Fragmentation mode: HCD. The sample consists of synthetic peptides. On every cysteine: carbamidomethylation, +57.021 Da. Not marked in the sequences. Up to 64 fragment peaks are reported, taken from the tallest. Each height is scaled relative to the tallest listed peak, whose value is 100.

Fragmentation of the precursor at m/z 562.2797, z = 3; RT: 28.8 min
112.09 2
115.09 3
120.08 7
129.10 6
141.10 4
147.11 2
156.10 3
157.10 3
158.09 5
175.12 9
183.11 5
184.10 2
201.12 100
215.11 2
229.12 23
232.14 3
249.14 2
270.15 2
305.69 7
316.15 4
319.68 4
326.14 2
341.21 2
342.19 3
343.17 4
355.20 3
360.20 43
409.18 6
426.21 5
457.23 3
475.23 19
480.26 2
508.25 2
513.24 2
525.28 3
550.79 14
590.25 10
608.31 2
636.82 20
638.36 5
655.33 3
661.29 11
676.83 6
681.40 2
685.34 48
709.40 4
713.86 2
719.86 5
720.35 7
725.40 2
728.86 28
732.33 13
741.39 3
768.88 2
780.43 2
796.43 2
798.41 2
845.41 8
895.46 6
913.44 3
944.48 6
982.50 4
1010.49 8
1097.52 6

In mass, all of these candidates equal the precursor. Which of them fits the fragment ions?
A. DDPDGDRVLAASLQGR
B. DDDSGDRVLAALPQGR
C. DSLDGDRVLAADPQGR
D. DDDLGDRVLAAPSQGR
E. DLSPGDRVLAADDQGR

The answer is E, DLSPGDRVLAADDQGR.

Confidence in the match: 99%
Assigned peaks: imm. R-NH3 at 112.09, y1-NH3 at 158.09, y1 at 175.12, a2 at 201.12, y2-NH3 at 215.11, b2 at 229.12, y2 at 232.14, b3 at 316.15, y3-H2O at 342.19, y3-NH3 at 343.17, y3 at 360.20, int PGDR at 426.21, y13+++ at 457.23, y4 at 475.23, int PGDRV at 525.28, y10++ at 550.79, y5 at 590.25, y11++ at 608.31, y12++ at 636.82, int PGDRVL at 638.36, y6 at 661.29, y13-NH3++ at 676.83, y13++ at 685.34, y14-H2O++ at 719.86, y14-H2O++ iso1 at 720.35, y14++ at 728.86, y7 at 732.33, y8 at 845.41, y9 at 944.48